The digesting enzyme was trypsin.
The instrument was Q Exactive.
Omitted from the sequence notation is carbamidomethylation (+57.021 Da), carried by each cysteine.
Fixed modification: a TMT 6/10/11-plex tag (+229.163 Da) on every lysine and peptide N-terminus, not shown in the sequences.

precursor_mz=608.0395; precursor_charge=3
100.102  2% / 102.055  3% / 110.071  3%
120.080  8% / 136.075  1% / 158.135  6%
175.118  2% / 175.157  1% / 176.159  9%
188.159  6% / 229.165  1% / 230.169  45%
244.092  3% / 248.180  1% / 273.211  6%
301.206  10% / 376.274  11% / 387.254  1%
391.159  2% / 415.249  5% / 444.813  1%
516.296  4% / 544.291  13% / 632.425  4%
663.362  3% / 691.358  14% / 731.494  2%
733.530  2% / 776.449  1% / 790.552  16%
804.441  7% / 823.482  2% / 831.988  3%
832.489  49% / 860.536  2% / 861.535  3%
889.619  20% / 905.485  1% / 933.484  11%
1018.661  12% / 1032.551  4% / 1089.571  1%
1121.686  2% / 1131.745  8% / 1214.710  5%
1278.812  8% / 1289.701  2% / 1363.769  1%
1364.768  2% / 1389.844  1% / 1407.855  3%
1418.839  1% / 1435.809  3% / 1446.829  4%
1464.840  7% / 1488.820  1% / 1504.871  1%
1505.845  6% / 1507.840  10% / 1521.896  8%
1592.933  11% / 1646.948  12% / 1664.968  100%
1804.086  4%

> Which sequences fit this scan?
{"ANEFIEVGKK": "99%"}

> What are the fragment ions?
102.055 → imm(E)
120.080 → imm(F)
230.169 → intact tag
273.211 → a1
301.206 → b1
376.274 → y1
387.254 → a2
391.159 → int(NEF)
415.249 → b2
516.296 → a3
544.291 → b3
663.362 → a4
691.358 → b4
733.530 → y2
776.449 → a5
790.552 → y3
804.441 → b5
889.619 → y4
905.485 → a6
933.484 → b6
1018.661 → y5
1032.551 → b7
1089.571 → b8
1131.745 → y6
1278.812 → y7
1389.844 → y8-18
1407.855 → y8
1418.839 → a9
1446.829 → b9
1504.871 → y9-17
1521.896 → y9

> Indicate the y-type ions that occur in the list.
y1, y2, y3, y4, y5, y6, y7, y8 and y9.

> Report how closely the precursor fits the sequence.
The deviation from the calculated m/z of 608.0396 is -0.1 ppm.

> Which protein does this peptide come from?
Eukaryotic translation initiation factor 3 subunit A (v1g190699, A7SK48), residues 15 to 24.

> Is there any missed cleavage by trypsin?
1 missed: after K9.